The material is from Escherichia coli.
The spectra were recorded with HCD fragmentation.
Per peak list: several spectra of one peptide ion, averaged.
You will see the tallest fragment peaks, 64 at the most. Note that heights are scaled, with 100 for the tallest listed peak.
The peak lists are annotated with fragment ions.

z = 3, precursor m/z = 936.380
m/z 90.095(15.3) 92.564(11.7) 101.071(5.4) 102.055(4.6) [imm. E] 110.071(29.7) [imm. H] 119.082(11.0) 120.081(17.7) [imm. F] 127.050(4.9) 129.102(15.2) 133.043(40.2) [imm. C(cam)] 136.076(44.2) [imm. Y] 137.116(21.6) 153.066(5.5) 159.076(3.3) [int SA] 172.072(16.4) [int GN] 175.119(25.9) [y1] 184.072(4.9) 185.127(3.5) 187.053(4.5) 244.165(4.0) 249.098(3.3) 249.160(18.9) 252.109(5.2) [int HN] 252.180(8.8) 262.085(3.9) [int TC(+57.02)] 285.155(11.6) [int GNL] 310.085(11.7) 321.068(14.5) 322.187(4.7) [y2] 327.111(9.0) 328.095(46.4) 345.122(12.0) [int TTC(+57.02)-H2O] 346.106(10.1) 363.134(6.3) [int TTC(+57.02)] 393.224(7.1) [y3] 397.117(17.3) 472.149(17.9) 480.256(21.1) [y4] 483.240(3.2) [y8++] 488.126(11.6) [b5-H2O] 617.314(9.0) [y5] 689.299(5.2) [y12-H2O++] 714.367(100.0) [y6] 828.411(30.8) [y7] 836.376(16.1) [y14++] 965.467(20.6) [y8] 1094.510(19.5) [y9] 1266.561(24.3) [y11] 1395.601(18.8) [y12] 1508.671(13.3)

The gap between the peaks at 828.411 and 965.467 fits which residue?
gap=137.056; residue=histidine (H); residue mass=137.059

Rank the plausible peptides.
1. C(-17.03)TTC(+57.02)GC(+57.02)GEGNLYIEGDEHNPHSAFR (99%)

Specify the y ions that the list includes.
y1, y2, y3, y4, y5, y6, y7, y8, y9, y11, y12 and y14.

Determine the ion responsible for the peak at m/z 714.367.
Peak at m/z 714.367, assigned y6: the last 6 residues (PHSAFR), charge 1+.

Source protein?
Hydrogenase maturation factor HypB (hypB, P0AAN3), residues 2 to 26.